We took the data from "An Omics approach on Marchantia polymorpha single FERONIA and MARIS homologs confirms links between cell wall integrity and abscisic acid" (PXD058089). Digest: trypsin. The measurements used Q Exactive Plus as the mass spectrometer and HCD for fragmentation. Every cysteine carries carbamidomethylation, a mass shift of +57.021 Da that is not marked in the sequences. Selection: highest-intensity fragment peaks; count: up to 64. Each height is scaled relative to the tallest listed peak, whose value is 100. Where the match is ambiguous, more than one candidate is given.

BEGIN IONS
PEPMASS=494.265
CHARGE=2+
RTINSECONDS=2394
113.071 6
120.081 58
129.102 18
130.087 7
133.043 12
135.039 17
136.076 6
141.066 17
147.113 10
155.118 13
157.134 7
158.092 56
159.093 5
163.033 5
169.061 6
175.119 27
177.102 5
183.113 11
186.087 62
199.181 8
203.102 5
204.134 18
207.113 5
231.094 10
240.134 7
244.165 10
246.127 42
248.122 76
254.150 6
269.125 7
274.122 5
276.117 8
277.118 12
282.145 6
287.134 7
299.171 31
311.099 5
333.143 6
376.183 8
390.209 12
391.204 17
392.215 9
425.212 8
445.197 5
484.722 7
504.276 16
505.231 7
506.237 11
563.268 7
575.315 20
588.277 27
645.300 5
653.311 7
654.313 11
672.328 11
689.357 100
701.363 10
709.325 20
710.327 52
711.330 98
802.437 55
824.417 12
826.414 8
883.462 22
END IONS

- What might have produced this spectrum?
  - NAINALSER [0.99]

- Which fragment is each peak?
  a2 at 158.092 | b2-NH3 at 169.061 | y1 at 175.119 | b2 at 186.087 | b3-NH3 at 282.145 | y2-NH3 at 287.134 | b3 at 299.171 | y4 at 504.276 | y5 at 575.315 | y6-NH3 at 672.328 | y6 at 689.357 | y7 at 802.437

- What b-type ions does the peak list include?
  b2 and b3.